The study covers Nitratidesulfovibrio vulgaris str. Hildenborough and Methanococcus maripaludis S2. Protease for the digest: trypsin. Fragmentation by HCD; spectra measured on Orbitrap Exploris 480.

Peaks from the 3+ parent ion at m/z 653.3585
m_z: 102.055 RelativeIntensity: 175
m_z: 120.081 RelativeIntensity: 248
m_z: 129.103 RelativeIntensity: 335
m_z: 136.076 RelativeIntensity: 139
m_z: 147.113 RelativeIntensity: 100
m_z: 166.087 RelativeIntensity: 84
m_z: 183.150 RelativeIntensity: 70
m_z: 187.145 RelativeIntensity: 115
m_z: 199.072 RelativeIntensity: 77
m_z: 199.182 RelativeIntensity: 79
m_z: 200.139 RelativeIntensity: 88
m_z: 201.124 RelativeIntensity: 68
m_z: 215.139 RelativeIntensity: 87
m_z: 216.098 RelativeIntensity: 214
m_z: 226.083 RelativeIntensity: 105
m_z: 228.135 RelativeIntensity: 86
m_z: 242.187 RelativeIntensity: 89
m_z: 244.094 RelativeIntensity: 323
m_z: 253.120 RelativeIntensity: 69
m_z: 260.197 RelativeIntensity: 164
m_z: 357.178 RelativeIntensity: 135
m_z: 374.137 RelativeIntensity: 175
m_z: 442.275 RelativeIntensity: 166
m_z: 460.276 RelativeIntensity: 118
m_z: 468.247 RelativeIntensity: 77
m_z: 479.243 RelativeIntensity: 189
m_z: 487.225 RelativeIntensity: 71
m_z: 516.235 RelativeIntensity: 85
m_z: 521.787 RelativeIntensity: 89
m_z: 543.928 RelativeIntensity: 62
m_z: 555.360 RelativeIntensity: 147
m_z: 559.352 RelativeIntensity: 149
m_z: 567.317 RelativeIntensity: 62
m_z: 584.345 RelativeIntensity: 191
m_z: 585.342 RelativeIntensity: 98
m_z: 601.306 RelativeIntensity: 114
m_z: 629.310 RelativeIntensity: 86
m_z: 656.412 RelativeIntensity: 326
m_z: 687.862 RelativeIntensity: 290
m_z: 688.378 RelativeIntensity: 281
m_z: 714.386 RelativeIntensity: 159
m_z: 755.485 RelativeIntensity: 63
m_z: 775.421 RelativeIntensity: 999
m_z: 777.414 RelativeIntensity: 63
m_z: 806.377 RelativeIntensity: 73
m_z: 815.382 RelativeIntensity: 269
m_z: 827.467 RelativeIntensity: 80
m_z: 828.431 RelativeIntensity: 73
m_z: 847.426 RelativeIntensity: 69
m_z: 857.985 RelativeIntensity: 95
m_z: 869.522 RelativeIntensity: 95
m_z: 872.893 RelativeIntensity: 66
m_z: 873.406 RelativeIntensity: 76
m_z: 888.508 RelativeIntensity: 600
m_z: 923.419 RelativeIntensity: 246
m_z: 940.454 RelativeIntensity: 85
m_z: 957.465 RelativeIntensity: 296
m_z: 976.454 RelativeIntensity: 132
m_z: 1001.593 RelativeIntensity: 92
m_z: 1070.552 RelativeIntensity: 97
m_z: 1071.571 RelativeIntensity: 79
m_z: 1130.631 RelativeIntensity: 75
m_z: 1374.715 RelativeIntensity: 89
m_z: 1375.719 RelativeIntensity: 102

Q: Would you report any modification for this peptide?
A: Yep: oxidation on M7.

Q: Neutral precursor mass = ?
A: 1957.054 Da, i.e. (m/z − 1.00728) × 3.

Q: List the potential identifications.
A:
1) NELKVPM[Oxidation]ELISEVAELK (firm)

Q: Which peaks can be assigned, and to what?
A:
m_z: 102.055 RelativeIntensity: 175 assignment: Imm-E
m_z: 120.081 RelativeIntensity: 248 assignment: unassigned
m_z: 129.103 RelativeIntensity: 335 assignment: y(1)-H2O
m_z: 136.076 RelativeIntensity: 139 assignment: unassigned
m_z: 147.113 RelativeIntensity: 100 assignment: y(1)
m_z: 166.087 RelativeIntensity: 84 assignment: unassigned
m_z: 183.150 RelativeIntensity: 70 assignment: unassigned
m_z: 187.145 RelativeIntensity: 115 assignment: unassigned
m_z: 199.072 RelativeIntensity: 77 assignment: unassigned
m_z: 199.182 RelativeIntensity: 79 assignment: unassigned
m_z: 200.139 RelativeIntensity: 88 assignment: unassigned
m_z: 201.124 RelativeIntensity: 68 assignment: int. IS
m_z: 215.139 RelativeIntensity: 87 assignment: unassigned
m_z: 216.098 RelativeIntensity: 214 assignment: a(2)
m_z: 226.083 RelativeIntensity: 105 assignment: b(2)-H2O
m_z: 228.135 RelativeIntensity: 86 assignment: unassigned
m_z: 242.187 RelativeIntensity: 89 assignment: y(2)-H2O
m_z: 244.094 RelativeIntensity: 323 assignment: b(2)
m_z: 253.120 RelativeIntensity: 69 assignment: unassigned
m_z: 260.197 RelativeIntensity: 164 assignment: y(2)
m_z: 357.178 RelativeIntensity: 135 assignment: b(3)
m_z: 374.137 RelativeIntensity: 175 assignment: int. PM[Oxidation]E
m_z: 442.275 RelativeIntensity: 166 assignment: unassigned
m_z: 460.276 RelativeIntensity: 118 assignment: y(4)
m_z: 468.247 RelativeIntensity: 77 assignment: b(4)-NH3
m_z: 479.243 RelativeIntensity: 189 assignment: b(8)(2+)
m_z: 487.225 RelativeIntensity: 71 assignment: int. PM[Oxidation]EL
m_z: 516.235 RelativeIntensity: 85 assignment: unassigned
m_z: 521.787 RelativeIntensity: 89 assignment: unassigned
m_z: 543.928 RelativeIntensity: 62 assignment: unassigned
m_z: 555.360 RelativeIntensity: 147 assignment: unassigned
m_z: 559.352 RelativeIntensity: 149 assignment: y(5)
m_z: 567.317 RelativeIntensity: 62 assignment: b(5)-NH3
m_z: 584.345 RelativeIntensity: 191 assignment: b(5)
m_z: 585.342 RelativeIntensity: 98 assignment: unassigned
m_z: 601.306 RelativeIntensity: 114 assignment: unassigned
m_z: 629.310 RelativeIntensity: 86 assignment: unassigned
m_z: 656.412 RelativeIntensity: 326 assignment: unassigned
m_z: 687.862 RelativeIntensity: 290 assignment: y(12)(2+)
m_z: 688.378 RelativeIntensity: 281 assignment: y(6)
m_z: 714.386 RelativeIntensity: 159 assignment: unassigned
m_z: 755.485 RelativeIntensity: 63 assignment: unassigned
m_z: 775.421 RelativeIntensity: 999 assignment: y(7)
m_z: 777.414 RelativeIntensity: 63 assignment: unassigned
m_z: 806.377 RelativeIntensity: 73 assignment: unassigned
m_z: 815.382 RelativeIntensity: 269 assignment: unassigned
m_z: 827.467 RelativeIntensity: 80 assignment: unassigned
m_z: 828.431 RelativeIntensity: 73 assignment: b(7)
m_z: 847.426 RelativeIntensity: 69 assignment: unassigned
m_z: 857.985 RelativeIntensity: 95 assignment: y(15)(2+)
m_z: 869.522 RelativeIntensity: 95 assignment: unassigned
m_z: 872.893 RelativeIntensity: 66 assignment: unassigned
m_z: 873.406 RelativeIntensity: 76 assignment: unassigned
m_z: 888.508 RelativeIntensity: 600 assignment: y(8)
m_z: 923.419 RelativeIntensity: 246 assignment: unassigned
m_z: 940.454 RelativeIntensity: 85 assignment: b(8)-NH3
m_z: 957.465 RelativeIntensity: 296 assignment: b(8)
m_z: 976.454 RelativeIntensity: 132 assignment: unassigned
m_z: 1001.593 RelativeIntensity: 92 assignment: y(9)
m_z: 1070.552 RelativeIntensity: 97 assignment: b(9)
m_z: 1071.571 RelativeIntensity: 79 assignment: unassigned
m_z: 1130.631 RelativeIntensity: 75 assignment: y(10)
m_z: 1374.715 RelativeIntensity: 89 assignment: y(12)
m_z: 1375.719 RelativeIntensity: 102 assignment: y(12) M+1

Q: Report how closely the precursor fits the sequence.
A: The calculated value is m/z 653.3553, and the resulting error is +4.8 ppm.

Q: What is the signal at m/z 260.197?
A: The peak at m/z 260.197 is y(2): the last 2 residues (LK), charge 1+.

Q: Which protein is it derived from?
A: Pyridoxal 5'-phosphate synthase subunit PdxS (pdxS, Q6M115, Methanococcus maripaludis), residues 192 to 208.